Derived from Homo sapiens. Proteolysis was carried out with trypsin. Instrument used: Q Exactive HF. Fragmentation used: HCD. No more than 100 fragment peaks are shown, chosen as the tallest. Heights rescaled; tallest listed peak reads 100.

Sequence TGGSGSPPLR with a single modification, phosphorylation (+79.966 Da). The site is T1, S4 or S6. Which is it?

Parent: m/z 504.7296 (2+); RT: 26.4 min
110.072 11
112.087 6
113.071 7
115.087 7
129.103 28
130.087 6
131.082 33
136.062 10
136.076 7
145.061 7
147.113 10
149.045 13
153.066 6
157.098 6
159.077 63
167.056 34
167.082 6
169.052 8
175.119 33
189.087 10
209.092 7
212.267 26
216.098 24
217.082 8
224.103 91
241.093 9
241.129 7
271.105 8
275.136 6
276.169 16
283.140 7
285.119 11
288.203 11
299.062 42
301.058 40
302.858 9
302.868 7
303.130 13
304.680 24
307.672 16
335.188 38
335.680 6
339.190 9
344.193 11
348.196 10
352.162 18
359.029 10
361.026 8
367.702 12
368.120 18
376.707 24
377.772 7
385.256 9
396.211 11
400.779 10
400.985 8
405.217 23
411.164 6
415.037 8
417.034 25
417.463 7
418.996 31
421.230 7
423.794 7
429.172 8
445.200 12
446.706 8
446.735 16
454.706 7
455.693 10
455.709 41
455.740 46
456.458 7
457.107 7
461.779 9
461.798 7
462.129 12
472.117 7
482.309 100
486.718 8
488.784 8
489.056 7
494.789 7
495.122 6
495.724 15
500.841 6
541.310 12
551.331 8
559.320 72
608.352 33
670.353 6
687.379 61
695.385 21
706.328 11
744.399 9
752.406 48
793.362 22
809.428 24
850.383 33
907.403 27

The modification is on S6: TGGSGS[Phospho]PPLR. What is seen for b4 at 303.130 and y6 at 706.328 fits S6 and does not fit S4. There is a fit between b2 at 159.077, y8 at 850.383 and y9 at 907.403 and S6, and none between b2 at 159.077, y8 at 850.383 and y9 at 907.403 and T1.

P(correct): 99%
Fragment annotation: {"y4": 482.309, "b2": 159.077, "y8-H3PO4": 752.406, "p-H3PO4(2+)": 455.740, "a2": 131.082, "y1": 175.119, "y8": 850.383, "y6-H3PO4": 608.352, "y9": 907.403, "y8-H3PO4(2+)": 376.707, "b3": 216.098, "y6-H3PO4(2+)": 304.680, "y9-H3PO4": 809.428, "y9-H3PO4(2+)": 405.217, "y7": 793.362, "y7-H3PO4": 695.385, "y5-H3PO4(2+)": 276.169, "p-H2O(2+)": 495.724, "b4": 303.130, "y9-H2O(2+)": 445.200, "y2": 288.203, "y6": 706.328, "b4-H2O": 285.119, "y7-H3PO4(2+)": 348.196, "y3": 385.256, "y5-H3PO4": 551.331, "b6-H3PO4": 429.172, "a4": 275.136, "imm(R-NH3)": 112.087}